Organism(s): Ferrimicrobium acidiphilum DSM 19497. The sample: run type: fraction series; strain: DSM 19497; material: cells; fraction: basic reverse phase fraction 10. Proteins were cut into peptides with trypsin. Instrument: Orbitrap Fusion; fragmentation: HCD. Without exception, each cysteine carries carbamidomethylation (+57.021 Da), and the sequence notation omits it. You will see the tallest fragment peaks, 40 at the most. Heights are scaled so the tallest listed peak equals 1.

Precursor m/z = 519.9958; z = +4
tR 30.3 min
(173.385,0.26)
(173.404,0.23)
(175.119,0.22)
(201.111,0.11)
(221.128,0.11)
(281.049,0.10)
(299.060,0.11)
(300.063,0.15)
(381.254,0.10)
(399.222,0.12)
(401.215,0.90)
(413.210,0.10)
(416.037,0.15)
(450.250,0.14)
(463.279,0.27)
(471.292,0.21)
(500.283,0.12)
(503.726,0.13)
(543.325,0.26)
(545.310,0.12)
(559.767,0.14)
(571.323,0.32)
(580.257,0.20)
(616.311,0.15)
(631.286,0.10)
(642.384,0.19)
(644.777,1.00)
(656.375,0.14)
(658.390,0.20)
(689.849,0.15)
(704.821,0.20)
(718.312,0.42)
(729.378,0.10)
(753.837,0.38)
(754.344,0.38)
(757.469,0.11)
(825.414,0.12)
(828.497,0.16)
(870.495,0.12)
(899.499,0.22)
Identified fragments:
- y1, 175.119
- y3^2+, 201.111
- y3, 401.215
- y4, 500.283
- y5, 571.323
- b10^2+, 580.257
- b11^2+, 644.777
- b12^2+, 718.312
- b13^2+, 753.837
- b13^2+ M+1, 754.344
- y15-H2O^2+, 825.414
Match: M(+15.99)DFVHHGTFAEFAAVPER
Confidence: good
Precursor mass error: +0.8 ppm | Share of listed intensity explained: 48% | Backbone bonds with an ion: 7 of 17 | Source protein: Zinc-type alcohol dehydrogenase-like protein (FEAC_15920, A0A0D8FTQ5) | Residues: 93-110 | Protein's organism: Ferrimicrobium acidiphilum | Precursor neutral mass: 2075.954 Da | Residues the ladder does not order: M1-A10, P16-E17